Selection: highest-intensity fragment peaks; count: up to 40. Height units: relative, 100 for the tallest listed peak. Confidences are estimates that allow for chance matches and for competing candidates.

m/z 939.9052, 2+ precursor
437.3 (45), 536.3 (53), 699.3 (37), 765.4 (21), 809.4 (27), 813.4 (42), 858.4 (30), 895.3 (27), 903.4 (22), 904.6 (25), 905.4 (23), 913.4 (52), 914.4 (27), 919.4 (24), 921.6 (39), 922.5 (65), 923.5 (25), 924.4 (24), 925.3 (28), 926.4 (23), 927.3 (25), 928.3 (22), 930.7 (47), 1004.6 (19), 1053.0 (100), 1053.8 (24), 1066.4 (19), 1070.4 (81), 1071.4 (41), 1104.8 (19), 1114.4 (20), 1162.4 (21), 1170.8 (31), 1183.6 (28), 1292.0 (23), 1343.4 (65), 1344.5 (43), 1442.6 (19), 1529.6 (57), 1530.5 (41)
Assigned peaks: 437.3 (y(3) +FDR) | 699.3 (y(5) +YV) | 813.4 (y(6) +N) | 1070.4 (y(8) +EQ) | 1183.6 (y(9) +I) | 1529.6 (y(12) +GEC(+57.02)) | 765.4 (y(12)++) | 858.4 (y(13)++ +W) | 809.4 (b(6)) | 1066.4 (b(8) +EQ) | 1442.6 (b(11) +NYV) | 1162.4 (b(9)-H2O) | 536.3 (y(4) or b(4)) | 1343.4 (y(10) or b(10)) | 930.7 (precursor-H2O++) | 1071.4 (y(8) isotope) | 1530.5 (y(12) isotope)
Ranking:
  YWGEC(+57.02)IEQNYVFDR (high, 99%)
Mods: carbamidomethylation on C5
Calculated mass: 1877.8043 Da
Mass error: -4.5 ppm
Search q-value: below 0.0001
Measured neutral mass: 1877.796 Da
Stretches of unproven order: G3-C5, E7-Q8, Y10-V11, F12-R14

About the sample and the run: The origin of the sample is Magallana gigas. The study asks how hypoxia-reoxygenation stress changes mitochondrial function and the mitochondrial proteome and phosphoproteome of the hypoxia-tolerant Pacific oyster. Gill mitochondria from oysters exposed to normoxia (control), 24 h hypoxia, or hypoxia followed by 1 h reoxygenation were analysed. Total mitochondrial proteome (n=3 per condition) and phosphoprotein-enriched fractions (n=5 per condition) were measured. Gill mitochondria isolated; total proteins separated by 1D PAGE and in-gel trypsin digested (LTQ Orbitrap Classic), or phosphoproteins enriched with Pro-Q Diamond, short 1D PAGE cleanup, in-gel digestion, StageTips; C18 nanoLC, data-dependent CID MS/MS on LTQ Orbitrap Velos. Sample details: material: gill mitochondria; extract: phosphoprotein-enriched mitochondrial proteins. Cleaved with trypsin. Fragment tolerance: 0.5 m/z.